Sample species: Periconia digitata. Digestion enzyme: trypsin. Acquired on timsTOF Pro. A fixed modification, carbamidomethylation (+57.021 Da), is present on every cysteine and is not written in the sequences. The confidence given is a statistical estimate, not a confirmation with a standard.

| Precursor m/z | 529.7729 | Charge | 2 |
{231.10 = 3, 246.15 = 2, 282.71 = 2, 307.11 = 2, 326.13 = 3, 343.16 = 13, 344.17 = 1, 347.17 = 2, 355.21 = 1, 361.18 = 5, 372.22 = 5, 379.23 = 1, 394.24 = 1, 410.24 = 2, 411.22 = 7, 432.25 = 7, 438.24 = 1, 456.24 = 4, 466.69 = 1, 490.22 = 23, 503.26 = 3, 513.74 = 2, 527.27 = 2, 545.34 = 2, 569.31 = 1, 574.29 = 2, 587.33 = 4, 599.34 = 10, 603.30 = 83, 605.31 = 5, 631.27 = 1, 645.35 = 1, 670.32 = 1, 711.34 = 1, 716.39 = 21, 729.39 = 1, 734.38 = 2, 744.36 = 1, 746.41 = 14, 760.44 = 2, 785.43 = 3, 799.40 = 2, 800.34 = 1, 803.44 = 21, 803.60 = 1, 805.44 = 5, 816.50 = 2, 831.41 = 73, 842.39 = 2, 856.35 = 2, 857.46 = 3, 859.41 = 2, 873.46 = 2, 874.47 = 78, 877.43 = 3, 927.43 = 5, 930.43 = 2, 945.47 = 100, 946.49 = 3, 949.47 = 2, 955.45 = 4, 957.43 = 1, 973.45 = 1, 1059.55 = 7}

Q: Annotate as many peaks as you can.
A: y5 603.30; y7 831.41; y4 490.22; y6 716.39; b3 343.16; y3 361.18; b4 456.24; b3-NH3 326.13; y2 246.15; b4-H2O 438.24

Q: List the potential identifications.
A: INDILEDAR [99%]

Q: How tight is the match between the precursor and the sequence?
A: The calculated m/z equals 529.7775; accordingly, the error equals -8.6 ppm.

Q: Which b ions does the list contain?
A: b3 and b4.

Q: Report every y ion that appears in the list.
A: y2, y3, y4, y5, y6 and y7.